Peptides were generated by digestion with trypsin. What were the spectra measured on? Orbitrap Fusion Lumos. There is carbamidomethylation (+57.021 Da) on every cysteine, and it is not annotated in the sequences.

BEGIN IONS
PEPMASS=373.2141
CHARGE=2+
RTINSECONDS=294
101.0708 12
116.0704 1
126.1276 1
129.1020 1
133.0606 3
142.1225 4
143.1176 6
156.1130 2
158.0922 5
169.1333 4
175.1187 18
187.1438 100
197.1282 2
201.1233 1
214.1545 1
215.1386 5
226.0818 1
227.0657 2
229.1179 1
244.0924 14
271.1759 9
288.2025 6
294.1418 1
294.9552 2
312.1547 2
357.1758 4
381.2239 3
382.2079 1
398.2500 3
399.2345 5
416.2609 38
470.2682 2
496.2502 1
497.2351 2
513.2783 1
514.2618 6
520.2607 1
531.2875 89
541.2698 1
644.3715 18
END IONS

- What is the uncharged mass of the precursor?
  A neutral mass of 744.414 Da follows from (m/z − 1.00728) × 2.

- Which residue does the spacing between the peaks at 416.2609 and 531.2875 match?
  Between the peaks lies a gap of 115.0266, matching aspartate (D), for which the residue mass is 115.0269.

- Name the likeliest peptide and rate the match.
  TLDGALR (99%)

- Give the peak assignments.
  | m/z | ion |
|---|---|
| 158.0922 | y1-NH3 |
| 175.1187 | y1 |
| 187.1438 | a2 |
| 197.1282 | b2-H2O |
| 201.1233 | internal LD-CO |
| 215.1386 | b2 |
| 229.1179 | internal LD |
| 244.0924 | internal DGA |
| 271.1759 | y2-NH3 |
| 288.2025 | y2 |
| 312.1547 | b3-H2O |
| 357.1758 | internal LDGA |
| 398.2500 | y4-H2O |
| 399.2345 | y4-NH3 |
| 416.2609 | y4 |
| 513.2783 | y5-H2O |
| 514.2618 | y5-NH3 |
| 531.2875 | y5 |
| 644.3715 | y6 |

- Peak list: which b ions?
  b2.

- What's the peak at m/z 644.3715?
  The peak at m/z 644.3715 is y6: the last 6 residues (LDGALR), charge 1+.

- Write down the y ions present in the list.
  y1, y2, y4, y5 and y6.